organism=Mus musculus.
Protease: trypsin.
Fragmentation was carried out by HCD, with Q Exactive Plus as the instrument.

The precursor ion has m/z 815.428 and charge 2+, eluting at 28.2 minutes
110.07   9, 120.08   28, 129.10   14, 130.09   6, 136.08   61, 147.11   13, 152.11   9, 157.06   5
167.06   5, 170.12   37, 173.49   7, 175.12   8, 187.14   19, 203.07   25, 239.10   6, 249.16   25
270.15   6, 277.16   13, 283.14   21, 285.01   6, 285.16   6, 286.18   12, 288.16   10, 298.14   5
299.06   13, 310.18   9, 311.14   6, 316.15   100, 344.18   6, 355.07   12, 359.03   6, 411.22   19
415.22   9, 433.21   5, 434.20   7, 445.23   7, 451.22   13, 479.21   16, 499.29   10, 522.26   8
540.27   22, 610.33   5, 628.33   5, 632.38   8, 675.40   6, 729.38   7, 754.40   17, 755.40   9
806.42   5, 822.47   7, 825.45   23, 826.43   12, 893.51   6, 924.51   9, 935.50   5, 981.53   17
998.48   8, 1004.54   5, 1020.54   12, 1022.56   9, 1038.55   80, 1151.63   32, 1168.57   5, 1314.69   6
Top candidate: SDLYIGGVAK(hib)ETYK - high, 90%
PTMs: hydroxyisobutyrylation on K10 | Elemental formula: C74H116N16O25 | Source protein: Neurexin-1 (Nrxn1, Q9CS84) | Location: 1031-1044 | Species: Mus musculus | Observed mass: 1628.841 Da | Stretches of unproven order: S1-D2
Fragment ions: 129.10 is y1-18, 130.09 is y1-17, 136.08 is immonium Y, 147.11 is y1, 203.07 is b2, 249.16 is int LY-28, 277.16 is int LY, 285.16 is int GGVA, 286.18 is int AK(hib), 288.16 is a3, 298.14 is b3-18, 310.18 is y2, 316.15 is b3, 344.18 is int K(hib)E, 411.22 is y3, 415.22 is int AK(hib)E, 445.23 is int K(hib)ET, 451.22 is a4, 479.21 is b4, 522.26 is y4-18, 540.27 is y4, 610.33 is b11^2, 754.40 is y5, 806.42 is p-18^2, 825.45 is y6, 924.51 is y7, 981.53 is y8, 1020.54 is y9-18, 1038.55 is y9, 1151.63 is y10, 1314.69 is y11